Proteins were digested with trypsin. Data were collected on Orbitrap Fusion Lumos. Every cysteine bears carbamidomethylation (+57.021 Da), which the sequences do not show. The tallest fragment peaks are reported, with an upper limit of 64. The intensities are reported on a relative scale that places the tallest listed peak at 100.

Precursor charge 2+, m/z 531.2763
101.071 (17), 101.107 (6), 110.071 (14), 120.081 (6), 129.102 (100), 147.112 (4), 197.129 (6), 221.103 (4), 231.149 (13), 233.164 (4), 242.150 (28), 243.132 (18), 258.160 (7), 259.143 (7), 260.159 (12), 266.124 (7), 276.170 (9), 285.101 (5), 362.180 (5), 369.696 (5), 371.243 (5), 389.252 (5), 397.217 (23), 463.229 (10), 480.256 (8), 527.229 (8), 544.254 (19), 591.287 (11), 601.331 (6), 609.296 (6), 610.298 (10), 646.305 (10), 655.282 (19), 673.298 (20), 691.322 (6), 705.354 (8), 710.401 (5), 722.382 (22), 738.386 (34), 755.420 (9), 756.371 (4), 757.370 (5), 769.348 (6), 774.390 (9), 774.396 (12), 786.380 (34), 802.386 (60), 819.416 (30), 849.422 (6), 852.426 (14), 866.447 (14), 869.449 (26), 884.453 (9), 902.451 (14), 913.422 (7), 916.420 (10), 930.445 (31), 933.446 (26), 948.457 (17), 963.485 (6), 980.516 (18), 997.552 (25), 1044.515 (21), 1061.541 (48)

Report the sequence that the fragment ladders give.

With m/z 531.2763 and charge 2+, the precursor has a neutral mass of 1060.538 Da.

y ladder (C-terminus first), start = water + proton (19.018):
y2 260.159: +241.141 = a mass that would fit L/I + Q
y3 397.217: +137.058 = H
y4 544.254: +147.037 = M(+15.99)
y5 673.298: +129.044 = E
y6 786.380: +113.082 = L/I
y7 933.446: +147.066 = F
Interval from the last y ion to the full peptide (MH+): 128.10 = K

b series (read from the N-terminus; start 1.007, a proton):
b2 276.170: +275.163 = a mass that would fit F + K
b3 389.252: +113.082 = L/I
b? 802.386: +413.134 = residues left unassigned
b? 930.445: +128.059 = Q
Subtracting water and the last b ion from MH+: 113.09 = L/I

The spectrum matches KFLEM(+15.99)HQL, whose calculated mass is 1060.538 Da. The masses do not tell L from I, so that choice is not read from the ladders.

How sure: very strong, 99%
What each peak is:
260.159,y2
397.217,y3
544.254,y4
673.298,y5
786.380,y6
933.446,y7
276.170,b2
389.252,b3
802.386,b6
930.445,b7
242.150,y2-H2O
243.132,y2-NH3
480.256,y4-CH4SO
527.229,y4-NH3
609.296,y5-CH4SO
655.282,y5-H2O
722.382,y6-CH4SO
769.348,y6-NH3
869.449,y7-CH4SO
916.420,y7-NH3
258.160,b2-H2O
259.143,b2-NH3
371.243,b3-H2O
601.331,b5-CH4SO
738.386,b6-CH4SO
866.447,b7-CH4SO
913.422,b7-NH3
101.107,a1
774.396,a6
902.451,a7
1061.541,precursor
101.071,immonium Q
110.071,immonium H
120.081,immonium F